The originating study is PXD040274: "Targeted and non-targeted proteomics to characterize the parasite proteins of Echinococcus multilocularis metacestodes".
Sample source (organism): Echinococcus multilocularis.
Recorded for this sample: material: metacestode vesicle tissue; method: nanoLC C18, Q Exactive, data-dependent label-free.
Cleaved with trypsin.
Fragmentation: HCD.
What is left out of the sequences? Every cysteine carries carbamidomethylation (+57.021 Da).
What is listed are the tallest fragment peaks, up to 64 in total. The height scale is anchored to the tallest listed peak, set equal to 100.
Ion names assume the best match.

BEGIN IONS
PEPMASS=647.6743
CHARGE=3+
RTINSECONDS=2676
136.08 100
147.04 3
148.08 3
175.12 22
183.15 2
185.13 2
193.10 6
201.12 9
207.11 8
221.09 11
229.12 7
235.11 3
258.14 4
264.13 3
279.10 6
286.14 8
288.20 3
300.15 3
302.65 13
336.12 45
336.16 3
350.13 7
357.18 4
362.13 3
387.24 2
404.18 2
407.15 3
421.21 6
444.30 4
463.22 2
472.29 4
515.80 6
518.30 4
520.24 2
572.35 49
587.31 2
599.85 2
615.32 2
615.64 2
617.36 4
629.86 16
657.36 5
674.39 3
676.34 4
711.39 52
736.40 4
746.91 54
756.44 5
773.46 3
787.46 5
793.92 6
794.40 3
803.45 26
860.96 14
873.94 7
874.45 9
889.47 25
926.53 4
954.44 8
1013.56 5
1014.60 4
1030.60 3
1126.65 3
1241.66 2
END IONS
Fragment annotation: y1 (175.12); y3 (444.30); y5 (674.39); y6 (773.46); y6++ (387.24); y8++ (472.29); y9 (1030.60); y9++ (515.80); y10++ (572.35); y11++ (629.86); y12++ (711.39); y13++ (746.91); y14++ (803.45); y15++ (860.96); y16++ (889.47); b2 (221.09); b3 (336.12); b5 (520.24); y5-NH3 (657.36); y6-NH3 (756.44); y9-NH3 (1013.56); y10-NH3 (1126.65); a2 (193.10); LA internal (185.13); LS internal (201.12); AY-CO internal (207.11); DL internal (229.12); AY internal (235.11); LSG internal (258.14); YD internal (279.10); GDL internal (286.14); DLA internal (300.15); AYD internal (350.13); GDLA internal (357.18); DLAY internal (463.22); Y immonium (136.08)
What it could be:
1. YGDLAYDLSGLVTEIRR | 0.99
Calculated mass: 1940.0003 Da | Error: +0.4 ppm | Share of listed intensity explained: 82% | Measured neutral mass: 1940.001 Da | Order not shown by the fragments: G10-L11, T13-E14, I15-R16